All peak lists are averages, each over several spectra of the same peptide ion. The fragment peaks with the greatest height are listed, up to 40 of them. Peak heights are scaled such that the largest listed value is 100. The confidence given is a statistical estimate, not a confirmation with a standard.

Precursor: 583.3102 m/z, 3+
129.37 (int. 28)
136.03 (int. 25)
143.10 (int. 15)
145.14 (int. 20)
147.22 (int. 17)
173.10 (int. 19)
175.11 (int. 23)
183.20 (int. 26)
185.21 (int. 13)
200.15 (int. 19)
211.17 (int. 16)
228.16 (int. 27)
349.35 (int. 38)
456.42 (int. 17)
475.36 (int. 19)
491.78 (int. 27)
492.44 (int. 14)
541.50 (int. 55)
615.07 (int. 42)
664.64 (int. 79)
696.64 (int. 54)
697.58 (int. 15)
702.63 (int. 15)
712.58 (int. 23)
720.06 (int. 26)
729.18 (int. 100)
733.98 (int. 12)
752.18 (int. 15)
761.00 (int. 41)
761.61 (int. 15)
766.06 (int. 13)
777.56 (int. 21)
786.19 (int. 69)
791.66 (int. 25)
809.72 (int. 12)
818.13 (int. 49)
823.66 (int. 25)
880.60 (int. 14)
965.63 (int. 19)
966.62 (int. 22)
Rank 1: LNEYM(+15.99)VAVDRPLGVR - 99%
Mods: oxidation on M5 | Formula: C76H126N22O23S | Bonds covered: 8 of 14
Matched peaks: 729.18 is b13-H2O 2+, 541.50 is y5 or y10 2+, 696.64 is y12 2+, 818.13 is y14 2+, 615.07 is y11 2+, 761.00 is y13 2+, 349.35 is y6 2+, 491.78 is y9 2+, 228.16 is b2, 136.03 is immonium Y, 175.11 is y1, 200.15 is a2, 456.42 is y8 2+, 211.17 is b2-NH3

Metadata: The analysed material came from Zea mays. Precursor fragmentation: HCD. Fragment tolerance: 0.5 m/z.